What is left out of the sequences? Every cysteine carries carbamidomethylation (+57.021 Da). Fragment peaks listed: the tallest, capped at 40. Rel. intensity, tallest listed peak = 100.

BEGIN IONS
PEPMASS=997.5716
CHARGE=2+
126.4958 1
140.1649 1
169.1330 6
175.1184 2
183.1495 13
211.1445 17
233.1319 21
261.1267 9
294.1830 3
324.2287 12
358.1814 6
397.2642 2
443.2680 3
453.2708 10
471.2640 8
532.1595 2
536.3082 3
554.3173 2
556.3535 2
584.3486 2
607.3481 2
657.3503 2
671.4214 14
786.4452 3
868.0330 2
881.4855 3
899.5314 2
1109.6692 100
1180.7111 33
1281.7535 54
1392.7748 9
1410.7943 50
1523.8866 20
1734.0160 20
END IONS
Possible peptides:
- M[+15.9949]LPLLETAPLLDLLQAAR (almost certain)
Chemical formula: C90H156N22O26S; Error: +0.2 ppm; Backbone bonds with an ion: 11 of 17; Precursor neutral mass: 1993.129 Da; Residues whose order the peaks leave open: M1-L2, P9-L10, L13-A17
Fragment annotation:
175.1184,y1
183.1495,internal LP-CO
211.1445,internal LP
233.1319,a2
261.1267,b2
294.1830,b3-CH4SO
324.2287,internal LPL
358.1814,b3
443.2680,a4
453.2708,internal PLLE
471.2640,b4
554.3173,internal PLLET
556.3535,a5
584.3486,b5
671.4214,y6
786.4452,y7
899.5314,y8
1109.6692,y10
1180.7111,y11
1281.7535,y12
1392.7748,y13-H2O
1410.7943,y13
1523.8866,y14
1734.0160,y16

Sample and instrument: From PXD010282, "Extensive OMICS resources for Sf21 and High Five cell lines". Organisms in this study: Spodoptera frugiperda and Trichoplusia ni. Conditions of this sample: strain: High Five; material: cells; extract: tryptic peptides, high pH reversed-phase prefractionated; method: MaxQuant Andromeda peak list, HCD FTMS. Proteins were cut into peptides with trypsin. Fragment peaks have been charge-reduced to 1+ wherever their charge could be determined.